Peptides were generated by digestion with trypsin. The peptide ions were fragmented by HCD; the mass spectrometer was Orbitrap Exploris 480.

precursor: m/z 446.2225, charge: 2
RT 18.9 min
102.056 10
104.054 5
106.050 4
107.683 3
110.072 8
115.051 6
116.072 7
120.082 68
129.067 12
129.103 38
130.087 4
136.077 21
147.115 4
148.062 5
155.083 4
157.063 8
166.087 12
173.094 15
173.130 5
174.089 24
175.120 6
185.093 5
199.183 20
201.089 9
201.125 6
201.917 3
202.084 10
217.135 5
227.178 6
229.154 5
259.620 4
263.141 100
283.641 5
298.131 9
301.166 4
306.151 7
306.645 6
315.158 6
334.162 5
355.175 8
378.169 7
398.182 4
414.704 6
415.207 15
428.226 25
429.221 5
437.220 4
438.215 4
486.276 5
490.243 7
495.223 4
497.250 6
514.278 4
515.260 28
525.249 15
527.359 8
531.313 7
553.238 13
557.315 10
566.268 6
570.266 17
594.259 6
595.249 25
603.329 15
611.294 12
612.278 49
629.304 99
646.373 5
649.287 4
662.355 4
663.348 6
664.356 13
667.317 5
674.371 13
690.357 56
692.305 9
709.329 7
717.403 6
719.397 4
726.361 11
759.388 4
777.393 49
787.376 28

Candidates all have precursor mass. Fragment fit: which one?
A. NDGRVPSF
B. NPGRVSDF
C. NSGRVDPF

Candidate C: NSGRVDPF. In terms of matched b and y ions, the counts are 4 for A, 3 for B and 11 for C.

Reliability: very high
Labelled peaks: 120.082 is immonium F, 166.087 is y1, 174.089 is a2, 202.084 is b2, 263.141 is y2, 301.166 is internal SGR, 306.151 is b6-H2O++, 306.645 is b6-NH3++, 315.158 is b6++, 355.175 is b7-NH3++, 378.169 is y3, 398.182 is b4-NH3, 415.207 is b4, 428.226 is internal GRVD, 437.220 is p-H2O++, 497.250 is b5-NH3, 514.278 is b5, 611.294 is b6-H2O, 612.278 is b6-NH3, 629.304 is b6, 690.357 is y6, 709.329 is b7-NH3, 726.361 is b7, 759.388 is y7-H2O, 777.393 is y7